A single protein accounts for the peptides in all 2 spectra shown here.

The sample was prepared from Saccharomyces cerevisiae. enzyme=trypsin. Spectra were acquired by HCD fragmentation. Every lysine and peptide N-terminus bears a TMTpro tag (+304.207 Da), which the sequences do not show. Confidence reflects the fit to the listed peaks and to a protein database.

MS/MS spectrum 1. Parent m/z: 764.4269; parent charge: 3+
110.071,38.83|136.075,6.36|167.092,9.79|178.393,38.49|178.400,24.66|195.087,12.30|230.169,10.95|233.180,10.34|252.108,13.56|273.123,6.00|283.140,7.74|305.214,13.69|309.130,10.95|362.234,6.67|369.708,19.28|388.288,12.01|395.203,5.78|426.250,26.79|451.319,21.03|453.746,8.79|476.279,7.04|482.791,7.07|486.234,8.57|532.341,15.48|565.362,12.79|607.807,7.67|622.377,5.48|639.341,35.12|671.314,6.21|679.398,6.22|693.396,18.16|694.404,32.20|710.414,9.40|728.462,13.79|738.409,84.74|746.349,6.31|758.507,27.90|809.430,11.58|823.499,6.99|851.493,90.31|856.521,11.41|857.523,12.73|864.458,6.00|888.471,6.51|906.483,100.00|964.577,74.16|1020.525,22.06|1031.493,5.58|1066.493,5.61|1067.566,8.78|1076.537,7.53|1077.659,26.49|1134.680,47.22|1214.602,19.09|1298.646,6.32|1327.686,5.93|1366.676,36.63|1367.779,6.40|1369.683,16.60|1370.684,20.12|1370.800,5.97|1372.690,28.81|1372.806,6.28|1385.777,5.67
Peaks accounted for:
Imm-H 110.07
Imm-Y 136.08
internal GH-CO 167.09
internal GH 195.09
internal HN 252.11
tag ion 305.21
internal GHN 309.13
b1 362.23
y1 451.32
y5²⁺ 453.75
b2 476.28
y2 565.36
y8²⁺ 607.81
b3 639.34
b10²⁺ 693.40
y3 694.40
a4 710.41
b4 738.41
y4 809.43
a5 823.50
b5 851.49
y5-H2O 888.47
y5 906.48
b6 964.58
y6 1020.53
b7 1077.66
b8 1134.68
y8 1214.60
y9 1327.69
b10-H2O 1367.78
b10 1385.78
Peptide: GNYVIIIGHNPDENK 99%

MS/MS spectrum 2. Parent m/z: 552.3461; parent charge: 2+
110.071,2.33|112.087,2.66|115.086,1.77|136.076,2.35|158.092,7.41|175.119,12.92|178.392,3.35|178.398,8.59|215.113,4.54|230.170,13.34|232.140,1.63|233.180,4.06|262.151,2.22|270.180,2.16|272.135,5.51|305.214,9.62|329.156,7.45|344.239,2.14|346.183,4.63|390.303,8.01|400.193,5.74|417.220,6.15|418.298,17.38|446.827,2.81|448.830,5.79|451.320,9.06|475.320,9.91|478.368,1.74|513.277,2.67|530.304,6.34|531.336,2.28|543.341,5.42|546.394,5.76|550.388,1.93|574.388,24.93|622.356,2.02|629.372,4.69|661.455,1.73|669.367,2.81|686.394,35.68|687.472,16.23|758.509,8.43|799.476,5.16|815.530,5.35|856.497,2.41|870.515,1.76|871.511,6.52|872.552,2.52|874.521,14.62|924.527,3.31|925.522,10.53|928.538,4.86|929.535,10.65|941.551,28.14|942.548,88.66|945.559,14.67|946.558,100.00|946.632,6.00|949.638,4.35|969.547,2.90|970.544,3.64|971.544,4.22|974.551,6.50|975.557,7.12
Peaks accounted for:
Imm-R-NH3 112.09
y1-NH3 158.09
y1 175.12
y2-NH3 215.11
y2 232.14
internal GVI 270.18
y3-NH3 272.14
tag ion 305.21
y4-NH3 329.16
y4 346.18
a1 390.30
y5-NH3 400.19
y5 417.22
b1 418.30
b2 475.32
y6-NH3 513.28
y6 530.30
precursor-H2O²⁺ 543.34
a3 546.39
b3 574.39
y7 629.37
y8-NH3 669.37
y8 686.39
b4 687.47
b5 758.51
b6 815.53
b7 872.55
Peptide: IGVIAGGGR 99%

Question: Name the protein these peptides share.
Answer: Large ribosomal subunit protein uL2B (RPL2B, P0CX46).

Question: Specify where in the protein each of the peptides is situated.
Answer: GNYVIIIGHNPDENK (131-145), IGVIAGGGR (166-174).

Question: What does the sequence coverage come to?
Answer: 24 of 254 amino acid residues (9%).